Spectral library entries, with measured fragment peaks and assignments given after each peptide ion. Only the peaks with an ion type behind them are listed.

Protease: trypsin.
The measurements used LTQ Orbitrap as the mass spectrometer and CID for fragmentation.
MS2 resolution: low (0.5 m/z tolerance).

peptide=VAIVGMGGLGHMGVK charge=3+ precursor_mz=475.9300
284.21 25.44 [b3]
522.49 51.79 [y11^2+]
572.01 100.00 [y12^2+]
664.09 56.23 [y14^2+]
Est. probability: 0.95

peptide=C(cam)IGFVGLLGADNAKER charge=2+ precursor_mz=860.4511
304.18 6.22 [y2]
331.17 6.40 [b3]
460.37 8.46 [b4-H2O]
478.33 11.73 [b4]
559.42 6.95 [b5-H2O]
600.44 15.50 [y5-NH3]
617.41 100.00 [y5]
618.46 18.33 [y5 13C]
622.17 23.02 [y12^2+]
634.44 9.48 [b6]
686.46 10.57 [y13-H2O^2+]
695.45 7.21 [y13^2+]
732.49 16.43 [y6]
803.46 16.54 [y7]
842.63 17.86 [b8-H2O]
851.73 10.52 [parent-H2O^2+]
1075.64 7.09 [a11]
1126.76 8.67 [y11-NH3]
1143.88 50.93 [y11]
1144.83 16.04 [y11 13C]
Est. probability: 0.99